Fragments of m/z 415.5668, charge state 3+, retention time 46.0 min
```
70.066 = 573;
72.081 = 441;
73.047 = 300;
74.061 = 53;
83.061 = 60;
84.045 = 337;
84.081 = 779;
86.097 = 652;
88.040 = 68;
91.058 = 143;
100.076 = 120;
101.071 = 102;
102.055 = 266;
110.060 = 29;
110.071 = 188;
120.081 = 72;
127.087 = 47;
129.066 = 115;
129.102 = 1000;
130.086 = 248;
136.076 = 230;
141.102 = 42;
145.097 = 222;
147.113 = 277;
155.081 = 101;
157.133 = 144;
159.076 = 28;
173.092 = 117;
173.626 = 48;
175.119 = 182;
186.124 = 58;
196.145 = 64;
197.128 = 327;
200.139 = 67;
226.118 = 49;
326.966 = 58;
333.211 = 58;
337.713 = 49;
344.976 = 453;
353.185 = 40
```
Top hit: QIEEAGGKVSVK
Estimated confidence: 90%
PTMs: none | Chemical formula: C53H93N15O19 | Theoretical neutral mass: 1243.6772 Da | Matched intensity: 52% | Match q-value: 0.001 | Stretches of unproven order: Q1-A5, G6-V9, S10-V11
Ion assignments: imm. V at 72.081 | y1^2 at 74.061 | imm. E-18 at 84.045 | imm. K-17 at 84.081 | imm. L/I at 86.097 | a1 at 101.071 | imm. E at 102.055 | y1-18 at 129.102 | y1-17 at 130.086 | y1 at 147.113 | y3 at 333.211 | y7^2 at 337.713 | b3-18 at 353.185

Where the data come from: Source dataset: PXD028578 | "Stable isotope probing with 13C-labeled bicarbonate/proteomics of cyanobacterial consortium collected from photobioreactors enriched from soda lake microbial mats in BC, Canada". Conditions of this sample: organism: cyanobacterial consortium (Candidatus Phormidium alkaliphilum with heterotrophic bacteria); material: cell pellet; treatment: 13C-bicarbonate (2% 13C); setting: stirred photobioreactor, 16:8 h light:dark. Proteins were cut into peptides with trypsin. Spectra from Q Exactive, fragmentation method HCD.